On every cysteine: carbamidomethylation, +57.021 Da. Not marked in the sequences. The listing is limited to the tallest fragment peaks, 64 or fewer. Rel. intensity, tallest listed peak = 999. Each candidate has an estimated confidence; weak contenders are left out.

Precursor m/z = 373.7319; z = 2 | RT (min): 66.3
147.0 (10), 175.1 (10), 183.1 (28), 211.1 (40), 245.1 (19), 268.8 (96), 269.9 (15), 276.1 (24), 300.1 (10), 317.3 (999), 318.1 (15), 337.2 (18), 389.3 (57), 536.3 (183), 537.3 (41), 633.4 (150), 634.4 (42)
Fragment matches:
ion	m/z
y3+ or b3+	317.3
Possible peptides:
#1 MKGILGK (35%)

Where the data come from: Species in the dataset: Mesomycoplasma hyopneumoniae 232 and Mycoplasma feriruminatoris. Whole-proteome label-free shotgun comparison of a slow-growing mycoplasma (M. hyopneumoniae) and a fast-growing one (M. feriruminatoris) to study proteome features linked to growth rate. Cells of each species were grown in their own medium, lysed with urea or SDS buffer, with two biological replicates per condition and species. Conditions of this sample: strain: 232; material: cells; medium: Hayflick medium without glucose with 0.5% sodium pyruvate; time: 48 h growth. Proteins were proteolysed with trypsin. Data were collected with CID fragmentation on LTQ Orbitrap Velos. Low-resolution MS/MS; allow 0.5 m/z on fragment masses.